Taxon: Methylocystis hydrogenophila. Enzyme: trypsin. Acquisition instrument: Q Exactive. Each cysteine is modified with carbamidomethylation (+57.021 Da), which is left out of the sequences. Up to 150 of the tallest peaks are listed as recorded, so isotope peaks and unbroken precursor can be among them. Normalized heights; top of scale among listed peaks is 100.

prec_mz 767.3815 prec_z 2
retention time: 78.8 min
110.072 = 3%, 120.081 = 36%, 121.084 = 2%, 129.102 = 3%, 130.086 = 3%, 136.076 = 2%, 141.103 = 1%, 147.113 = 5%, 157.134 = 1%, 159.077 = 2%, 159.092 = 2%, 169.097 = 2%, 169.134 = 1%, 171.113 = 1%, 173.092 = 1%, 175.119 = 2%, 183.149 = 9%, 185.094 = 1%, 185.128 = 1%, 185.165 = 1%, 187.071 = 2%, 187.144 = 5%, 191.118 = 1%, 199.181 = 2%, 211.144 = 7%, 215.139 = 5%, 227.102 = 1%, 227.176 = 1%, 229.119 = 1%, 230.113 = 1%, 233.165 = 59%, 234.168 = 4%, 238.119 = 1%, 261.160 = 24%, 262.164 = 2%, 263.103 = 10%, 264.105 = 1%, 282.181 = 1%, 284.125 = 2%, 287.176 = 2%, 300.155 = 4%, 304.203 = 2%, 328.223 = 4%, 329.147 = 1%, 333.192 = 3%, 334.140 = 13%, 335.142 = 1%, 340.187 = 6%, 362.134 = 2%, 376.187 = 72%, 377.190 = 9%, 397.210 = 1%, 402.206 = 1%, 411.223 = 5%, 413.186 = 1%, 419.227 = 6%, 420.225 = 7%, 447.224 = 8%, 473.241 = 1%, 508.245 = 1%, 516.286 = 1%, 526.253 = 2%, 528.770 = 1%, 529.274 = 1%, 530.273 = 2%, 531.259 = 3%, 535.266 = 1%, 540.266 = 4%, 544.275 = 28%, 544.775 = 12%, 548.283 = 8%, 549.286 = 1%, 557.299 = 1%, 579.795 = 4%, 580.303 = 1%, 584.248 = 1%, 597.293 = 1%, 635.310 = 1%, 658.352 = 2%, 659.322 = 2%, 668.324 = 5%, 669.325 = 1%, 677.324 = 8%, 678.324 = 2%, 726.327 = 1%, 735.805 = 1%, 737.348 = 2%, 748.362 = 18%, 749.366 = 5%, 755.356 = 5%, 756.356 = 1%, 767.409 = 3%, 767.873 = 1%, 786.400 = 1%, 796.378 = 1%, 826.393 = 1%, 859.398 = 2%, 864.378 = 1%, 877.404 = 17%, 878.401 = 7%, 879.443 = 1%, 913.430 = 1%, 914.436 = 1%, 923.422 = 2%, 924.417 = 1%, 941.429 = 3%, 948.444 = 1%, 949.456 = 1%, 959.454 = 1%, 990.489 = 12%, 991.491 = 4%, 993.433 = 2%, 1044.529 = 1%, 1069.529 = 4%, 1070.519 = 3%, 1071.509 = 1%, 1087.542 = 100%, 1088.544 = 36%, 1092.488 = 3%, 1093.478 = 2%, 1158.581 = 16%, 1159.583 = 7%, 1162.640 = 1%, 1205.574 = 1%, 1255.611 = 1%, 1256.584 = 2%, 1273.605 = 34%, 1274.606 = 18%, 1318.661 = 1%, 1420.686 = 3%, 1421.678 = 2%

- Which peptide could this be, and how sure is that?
  LFDAPLEAEQSWK (99%)

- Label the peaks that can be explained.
  y1 (147.113), y2 (333.192), y3 (420.225), y4 (548.283), y5 (677.324), y6 (748.362), y7 (877.404), y8 (990.489), y9 (1087.542), y10 (1158.581), y10 2+ (579.795), y11 (1273.605), y12 (1420.686), b2 (261.160), b3 (376.187), b4 (447.224), b5 (544.275), b7 (786.400), y1-H2O (129.102), y1-NH3 (130.086), y4-H2O (530.273), y4-NH3 (531.259), y7-H2O (859.398), y9-H2O (1069.529), y9-NH3 (1070.519), y9-H2O 2+ (535.266), y11-NH3 (1256.584), a2 (233.165), a4 (419.227), internal-AP-CO (141.103), internal-DA-CO (159.077), internal-AP (169.097), internal-PL-CO (183.149), internal-DA (187.071), internal-PL (211.144), internal-FD (263.103), internal-APL (282.181), internal-DAP (284.125), internal-AEQ (329.147), internal-FDA (334.140), internal-PLE (340.187), internal-DAPL (397.210), internal-APLE (411.223), internal-PLEAE (540.266), internal-PLEAEQ (668.324), Imm-F (120.081), Imm-W (159.092), Imm-F isotope (121.084), a2 isotope (234.168), b2 isotope (262.164), internal-FD isotope (264.105), internal-FDA isotope (335.142), b3 isotope (377.190), y4 isotope (549.286), internal-PLEAEQ isotope (669.325), y5 isotope (678.324), y6 isotope (749.366), y7 isotope (878.401), y8 isotope (991.491), y9 isotope (1088.544), y10 isotope (1159.583), y11 isotope (1274.606), y12 isotope (1421.678)

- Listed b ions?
  b2, b3, b4, b5 and b7.

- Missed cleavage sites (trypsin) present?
  No site was missed.